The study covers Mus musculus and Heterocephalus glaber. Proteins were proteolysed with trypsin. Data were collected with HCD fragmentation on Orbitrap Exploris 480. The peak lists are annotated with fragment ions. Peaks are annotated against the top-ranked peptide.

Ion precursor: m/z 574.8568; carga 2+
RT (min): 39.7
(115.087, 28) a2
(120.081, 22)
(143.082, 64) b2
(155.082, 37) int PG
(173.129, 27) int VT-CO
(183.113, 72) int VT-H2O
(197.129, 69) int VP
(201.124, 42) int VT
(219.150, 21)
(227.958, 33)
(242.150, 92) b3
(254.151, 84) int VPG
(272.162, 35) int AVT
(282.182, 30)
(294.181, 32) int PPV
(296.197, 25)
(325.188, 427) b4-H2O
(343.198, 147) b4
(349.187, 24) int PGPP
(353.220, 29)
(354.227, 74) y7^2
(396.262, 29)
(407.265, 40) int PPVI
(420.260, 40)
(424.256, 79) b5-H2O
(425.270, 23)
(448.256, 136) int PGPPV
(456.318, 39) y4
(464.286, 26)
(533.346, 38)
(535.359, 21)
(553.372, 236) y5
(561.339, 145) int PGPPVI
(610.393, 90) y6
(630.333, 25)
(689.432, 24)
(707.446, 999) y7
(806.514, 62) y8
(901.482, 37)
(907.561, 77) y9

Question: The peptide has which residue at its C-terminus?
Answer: K, lysine.

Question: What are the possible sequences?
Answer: AAVTVPGPPVIK
Match probability: 0.99

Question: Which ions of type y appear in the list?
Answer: y4, y5, y6, y7, y8 and y9.

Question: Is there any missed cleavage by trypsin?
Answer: Missed sites: 0.

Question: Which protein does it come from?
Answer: Basigin (Bsg, A0AAX6Q4T9, Heterocephalus glaber), residues 214 to 225; the same sequence is also encoded elsewhere (other genes: 1).

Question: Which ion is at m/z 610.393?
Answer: The peak at m/z 610.393 belongs to y6, i.e. the last 6 residues (GPPVIK), charge 1+.